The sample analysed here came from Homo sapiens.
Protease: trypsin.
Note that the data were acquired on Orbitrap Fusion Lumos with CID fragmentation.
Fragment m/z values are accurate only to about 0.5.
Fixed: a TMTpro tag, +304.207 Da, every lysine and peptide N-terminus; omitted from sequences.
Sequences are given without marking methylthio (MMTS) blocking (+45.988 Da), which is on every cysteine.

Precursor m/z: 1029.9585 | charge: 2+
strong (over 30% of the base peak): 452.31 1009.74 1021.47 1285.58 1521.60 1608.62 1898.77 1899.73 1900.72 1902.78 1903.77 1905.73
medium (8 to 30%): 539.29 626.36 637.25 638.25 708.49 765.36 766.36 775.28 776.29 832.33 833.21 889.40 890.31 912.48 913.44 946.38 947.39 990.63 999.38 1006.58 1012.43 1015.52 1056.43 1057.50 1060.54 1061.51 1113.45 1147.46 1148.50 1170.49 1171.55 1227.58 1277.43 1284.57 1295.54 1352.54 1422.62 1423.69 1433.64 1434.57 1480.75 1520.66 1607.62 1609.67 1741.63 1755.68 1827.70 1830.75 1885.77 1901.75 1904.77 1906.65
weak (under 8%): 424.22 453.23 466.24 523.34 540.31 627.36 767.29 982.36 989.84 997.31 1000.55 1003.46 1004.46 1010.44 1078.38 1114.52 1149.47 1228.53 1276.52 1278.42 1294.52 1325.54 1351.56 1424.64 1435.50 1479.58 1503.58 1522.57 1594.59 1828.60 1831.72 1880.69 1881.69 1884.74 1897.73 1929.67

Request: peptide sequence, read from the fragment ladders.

The neutral mass of the precursor (m/z 1029.9585, 2+) is 2057.902 Da.

Here is the y series, read from the C-terminus and starting from water plus a proton (19.018):
y(n) 466.24: +447.22 = unidentified residues
y(n) 523.34: +57.10 = G
y(n) 637.25: +113.91 = a mass that would fit N, or G + G
y(n) 765.36: +128.11 = a gap that may be Q, or A + G (this step gives no order)
y(n) 912.48: +147.12 = F
y(n) 999.38: +86.90 = S
y(n) 1056.43: +57.05 = G
y(n) 1113.45: +57.02 = G
y(n) 1170.49: +57.04 = G
y(n) 1227.58: +57.09 = G
y(n) 1284.57: +56.99 = G
y(n) 1433.64: +149.07 = C(+45.99)
y(n) 1520.66: +87.02 = S
y(n) 1607.62: +86.96 = S
The whole peptide (MH+) lies 451.29 above the last y ion, matching F with the terminal +304.21

The b ions, taken from the N-terminus, build up from a proton (1.007):
b1 452.31: +451.30 = F with the terminal +304.21
b2 539.29: +86.98 = S
b3 626.36: +87.07 = S
b4 775.28: +148.92 = C(+45.99)
b5 832.33: +57.05 = G
b6 889.40: +57.07 = G
b7 946.38: +56.98 = G
b8 1003.46: +57.08 = G
b9 1060.54: +57.08 = G
b10 1147.46: +86.92 = S
b11 1294.52: +147.06 = F
b12 1351.56: +57.04 = G
b13 1422.62: +71.06 = A
b14 1479.58: +56.96 = G
b(n) 1884.74: +405.16 = unidentified residues
Last b ion to whole peptide (MH+, less water): 156.16 = R

Between the cleavages of b 1479.58 and y 523.34, by the precursor mass: 57.00 = G
Between the cleavages of b 1884.74 and y 466.24, by the precursor mass: 291.06 = a gap that may be Q + Y (this step gives no order)

The steps fix FSSCGGGGGSFGAGGG[gap 291.06]R, where a mass stands for residues that they leave open.

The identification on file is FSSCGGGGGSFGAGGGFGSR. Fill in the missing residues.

Gap 291.06 -> FGS (291.122)
Total: 2057.901 Da calculated, 2057.902 Da from the precursor.

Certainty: 99%
Fragment matches: 424.22 -> a1, 452.31 -> b1, 453.23 -> b1 isotope, 466.24 -> y4, 523.34 -> y5, 539.29 -> b2, 540.31 -> b2 isotope, 626.36 -> b3, 627.36 -> b3 isotope, 637.25 -> y7, 638.25 -> y7 isotope, 708.49 -> y8 or y17-H2O^2, 765.36 -> y9, 775.28 -> b4, 832.33 -> b5, 889.40 -> b6, 912.48 -> y10, 946.38 -> b7, 982.36 -> y11-NH3, 999.38 -> y11, 1000.55 -> y11 isotope, 1003.46 -> b8, 1056.43 -> y12, 1057.50 -> y12 isotope, 1060.54 -> b9, 1113.45 -> y13, 1114.52 -> y13 isotope, 1147.46 -> b10, 1148.50 -> b10 isotope, 1170.49 -> y14, 1227.58 -> y15, 1228.53 -> y15 isotope, 1276.52 -> b11-H2O, 1284.57 -> y16, 1294.52 -> b11, 1351.56 -> b12, 1422.62 -> b13, 1423.69 -> b13 isotope, 1433.64 -> y17, 1479.58 -> b14, 1503.58 -> y18-NH3, 1520.66 -> y18, 1607.62 -> y19, 1884.74 -> b19, 1885.77 -> b19 isotope